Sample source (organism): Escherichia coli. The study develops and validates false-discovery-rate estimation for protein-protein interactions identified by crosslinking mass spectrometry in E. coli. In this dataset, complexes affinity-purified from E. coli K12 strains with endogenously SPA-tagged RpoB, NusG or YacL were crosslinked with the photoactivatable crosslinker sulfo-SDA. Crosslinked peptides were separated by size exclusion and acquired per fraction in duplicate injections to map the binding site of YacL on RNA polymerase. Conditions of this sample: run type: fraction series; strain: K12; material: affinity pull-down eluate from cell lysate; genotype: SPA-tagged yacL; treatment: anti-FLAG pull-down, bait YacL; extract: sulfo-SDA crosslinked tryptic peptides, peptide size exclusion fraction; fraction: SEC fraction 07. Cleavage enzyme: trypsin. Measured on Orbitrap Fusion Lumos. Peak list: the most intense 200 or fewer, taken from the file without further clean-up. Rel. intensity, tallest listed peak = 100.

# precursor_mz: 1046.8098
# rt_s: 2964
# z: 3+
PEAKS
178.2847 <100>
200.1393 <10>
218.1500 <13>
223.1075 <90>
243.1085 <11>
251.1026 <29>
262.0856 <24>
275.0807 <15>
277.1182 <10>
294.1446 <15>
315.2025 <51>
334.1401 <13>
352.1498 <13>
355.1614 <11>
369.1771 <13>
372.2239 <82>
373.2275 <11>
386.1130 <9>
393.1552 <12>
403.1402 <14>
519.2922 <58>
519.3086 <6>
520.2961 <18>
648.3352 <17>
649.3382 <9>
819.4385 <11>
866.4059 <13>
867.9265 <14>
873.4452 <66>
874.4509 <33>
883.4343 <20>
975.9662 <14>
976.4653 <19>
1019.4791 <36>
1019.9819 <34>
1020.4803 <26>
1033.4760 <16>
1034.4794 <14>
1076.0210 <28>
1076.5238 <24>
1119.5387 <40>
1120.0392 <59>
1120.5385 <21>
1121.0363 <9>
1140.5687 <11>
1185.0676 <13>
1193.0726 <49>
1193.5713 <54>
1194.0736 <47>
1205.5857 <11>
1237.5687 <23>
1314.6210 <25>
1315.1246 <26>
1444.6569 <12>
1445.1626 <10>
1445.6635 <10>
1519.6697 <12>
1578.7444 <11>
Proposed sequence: SYTC[+57.0215]NQFSLSSERPMIGFC[+57.0215]PGAEFGPAK (confidence 0.99)
Calculated monoisotopic mass: 3137.4045 Da
Precursor error: +1.0 ppm
Intensity explained: 80%
Bonds covered: 17 of 27
Stretches of unproven order: S1-Y2, C4-Q6, S11-E12, P14-I16, G17-F18, P20-A22, A27-K28
Assigned peaks: 200.1393 is y2-18, 218.1500 is y2, 223.1075 is a2, 243.1085 is internal-NQ, 251.1026 is b2, 262.0856 is internal-TC[+57.0215], 275.0807 is internal-C[+57.0215]N, 277.1182 is internal-EF, 315.2025 is y3, 334.1401 is b3-18, 352.1498 is b3, 355.1614 is internal-PGAE, 372.2239 is y4, 373.2275 is y4 13C, 403.1402 is internal-C[+57.0215]NQ, 519.2922 is y5, 520.2961 is y5 13C, 648.3352 is y6, 649.3382 is y6 13C, 867.9265 is y16^2, 873.4452 is y9, 874.4509 is y9 13C, 975.9662 is y18^2, 976.4653 is y18^2 13C, 1019.4791 is y19^2, 1019.9819 is y19^2 13C, 1020.4803 is y19^2 13C2, 1033.4760 is y10, 1034.4794 is y10 13C, 1076.0210 is y20^2, 1076.5238 is y20^2 13C, 1119.5387 is y21^2, 1120.0392 is y21^2 13C, 1120.5385 is y21^2 13C2, 1121.0363 is y21^2 13C3, 1193.0726 is y22^2, 1193.5713 is y22^2 13C, 1194.0736 is y22^2 13C2, 1237.5687 is y12, 1444.6569 is y26^2, 1445.1626 is y26^2 13C, 1445.6635 is y26^2 13C2, 1578.7444 is y15